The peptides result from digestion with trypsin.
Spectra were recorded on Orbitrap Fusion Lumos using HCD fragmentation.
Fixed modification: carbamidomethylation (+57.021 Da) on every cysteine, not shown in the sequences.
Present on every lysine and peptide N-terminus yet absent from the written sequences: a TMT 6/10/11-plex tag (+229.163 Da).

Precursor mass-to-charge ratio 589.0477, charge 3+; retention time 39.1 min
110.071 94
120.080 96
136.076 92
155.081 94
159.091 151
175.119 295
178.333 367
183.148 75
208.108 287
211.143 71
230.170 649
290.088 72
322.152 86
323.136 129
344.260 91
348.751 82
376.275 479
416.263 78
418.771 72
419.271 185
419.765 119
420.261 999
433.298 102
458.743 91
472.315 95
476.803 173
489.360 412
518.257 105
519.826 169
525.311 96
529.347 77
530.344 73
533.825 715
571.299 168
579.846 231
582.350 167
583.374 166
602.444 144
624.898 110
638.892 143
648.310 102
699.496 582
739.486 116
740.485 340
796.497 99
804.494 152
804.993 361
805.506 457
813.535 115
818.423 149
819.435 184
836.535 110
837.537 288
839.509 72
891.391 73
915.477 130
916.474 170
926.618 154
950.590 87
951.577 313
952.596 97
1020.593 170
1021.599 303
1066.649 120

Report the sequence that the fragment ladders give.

Precursor (3+) at m/z 589.0477: neutral mass 1764.121 Da.

y series, read from the C-terminus, beginning at water plus a proton (19.018):
y1 376.275: +357.257 = K(+229.16)
y2 489.360: +113.085 = L/I
y3 602.444: +113.084 = L/I
y4 699.496: +97.052 = P
y5 813.535: +114.039 = N
y6 926.618: +113.083 = L/I
From the last y ion to the intact peptide (MH+): 838.51 = a stretch of undetermined residues

b ladder from the N-terminus, baseline proton = 1.007:
b 839.509: +838.502 = a stretch of undetermined residues
b 952.596: +113.087 = L/I
b 1066.649: +114.053 = N

Putting the steps together: <838.502>LNPLLK. This is not a full sequence. Each L may be isoleucine.

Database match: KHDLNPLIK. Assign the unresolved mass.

The gap of 838.502 is [+229.1629]-K[+229.1629]HD, calculated 838.507.
Peptide mass: 1764.123 Da (calculated).

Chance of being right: 99%
Assignments:
110.071: Imm-H
230.170: tag ion
376.275: y1
420.261: b3²⁺
476.803: b4²⁺
489.360: y2
525.311: b5-NH3²⁺
533.825: b5²⁺
582.350: b6²⁺
583.374: precursor-NH3³⁺
602.444: y3
638.892: b7²⁺
699.496: y4
813.535: y5
839.509: b3
926.618: y6
952.596: b4
1066.649: b5